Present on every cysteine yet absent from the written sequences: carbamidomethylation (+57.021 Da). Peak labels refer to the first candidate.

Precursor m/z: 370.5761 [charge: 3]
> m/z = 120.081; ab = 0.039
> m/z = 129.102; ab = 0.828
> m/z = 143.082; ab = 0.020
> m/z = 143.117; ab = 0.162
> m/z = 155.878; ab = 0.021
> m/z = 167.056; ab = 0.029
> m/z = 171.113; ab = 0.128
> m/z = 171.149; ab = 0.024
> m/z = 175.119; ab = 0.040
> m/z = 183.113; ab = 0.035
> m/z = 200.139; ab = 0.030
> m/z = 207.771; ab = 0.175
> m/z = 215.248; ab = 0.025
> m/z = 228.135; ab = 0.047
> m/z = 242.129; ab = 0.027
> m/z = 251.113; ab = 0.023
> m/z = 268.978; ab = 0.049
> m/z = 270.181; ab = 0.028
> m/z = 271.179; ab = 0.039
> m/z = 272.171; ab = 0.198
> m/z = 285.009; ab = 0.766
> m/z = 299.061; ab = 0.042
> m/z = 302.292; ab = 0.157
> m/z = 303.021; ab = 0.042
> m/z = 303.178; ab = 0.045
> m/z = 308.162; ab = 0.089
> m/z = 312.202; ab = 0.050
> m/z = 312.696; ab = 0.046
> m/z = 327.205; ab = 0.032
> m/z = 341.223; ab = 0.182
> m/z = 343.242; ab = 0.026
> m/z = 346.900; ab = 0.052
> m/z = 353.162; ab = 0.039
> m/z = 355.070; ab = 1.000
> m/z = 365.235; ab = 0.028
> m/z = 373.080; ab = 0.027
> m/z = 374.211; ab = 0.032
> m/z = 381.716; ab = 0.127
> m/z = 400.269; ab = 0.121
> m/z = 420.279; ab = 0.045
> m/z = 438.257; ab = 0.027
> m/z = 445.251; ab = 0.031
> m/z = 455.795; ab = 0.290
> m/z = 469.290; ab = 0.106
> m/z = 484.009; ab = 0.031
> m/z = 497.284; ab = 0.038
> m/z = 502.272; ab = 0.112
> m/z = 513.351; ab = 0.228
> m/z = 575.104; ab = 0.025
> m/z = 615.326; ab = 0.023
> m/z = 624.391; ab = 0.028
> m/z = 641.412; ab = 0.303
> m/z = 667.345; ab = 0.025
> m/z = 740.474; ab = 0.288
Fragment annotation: 175.119 y1; 183.113 b2-17; 200.139 b2; 270.181 int. AVV; 271.179 b3; 272.171 y2; 312.696 y5-17(2+); 327.205 int. VVQ; 346.900 y9(3+); 400.269 y3; 420.279 y7(2+); 455.795 y8(2+); 513.351 y4; 624.391 y5-17; 641.412 y5; 740.474 y6
Call: AKAVVQLKPR
Confidence: 99%
PTMs: none
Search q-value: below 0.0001
Taxon: Homo sapiens

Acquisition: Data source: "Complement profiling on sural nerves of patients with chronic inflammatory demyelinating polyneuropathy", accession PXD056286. This one is from Homo sapiens. Sample details: material: sural nerve. The protease here was trypsin. The instrument was Q Exactive HF, and the fragmentation method was HCD.